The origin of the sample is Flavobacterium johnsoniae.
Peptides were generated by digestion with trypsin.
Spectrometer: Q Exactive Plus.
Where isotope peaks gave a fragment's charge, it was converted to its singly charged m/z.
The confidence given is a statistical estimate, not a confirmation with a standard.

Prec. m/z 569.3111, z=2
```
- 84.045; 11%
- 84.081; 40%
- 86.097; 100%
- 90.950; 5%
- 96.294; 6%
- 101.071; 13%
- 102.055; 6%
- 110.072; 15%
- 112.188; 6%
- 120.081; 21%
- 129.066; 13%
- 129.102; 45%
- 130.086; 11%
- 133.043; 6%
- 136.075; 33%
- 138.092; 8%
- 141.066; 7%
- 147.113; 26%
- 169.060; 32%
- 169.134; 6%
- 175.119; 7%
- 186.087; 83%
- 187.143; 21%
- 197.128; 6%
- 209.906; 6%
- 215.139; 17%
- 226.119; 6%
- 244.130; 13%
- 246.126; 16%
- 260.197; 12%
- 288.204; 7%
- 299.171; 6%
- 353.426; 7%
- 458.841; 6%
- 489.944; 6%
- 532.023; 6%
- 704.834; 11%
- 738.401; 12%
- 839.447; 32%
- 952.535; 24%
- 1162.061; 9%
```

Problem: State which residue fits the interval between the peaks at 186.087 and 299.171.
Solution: The interval measures 113.084 and matches leucine or isoleucine (L/I), residue mass 113.084.

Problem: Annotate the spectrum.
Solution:
147.113	y1+
260.197	y2+
738.401	y6+
839.447	y7+
952.535	y8+
186.087	b2+
299.171	b3+
129.102	y1-H2O+
130.086	y1-NH3+
169.060	b2-NH3+
187.143	LT-CO internal
197.128	LT-H2O internal
215.139	LT internal
84.045	imm(Q-NH3)
84.081	imm(K-NH3)
86.097	imm(L/I)
101.071	imm(Q)
136.075	imm(Y)

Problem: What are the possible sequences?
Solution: GQLTDSYLIK 99%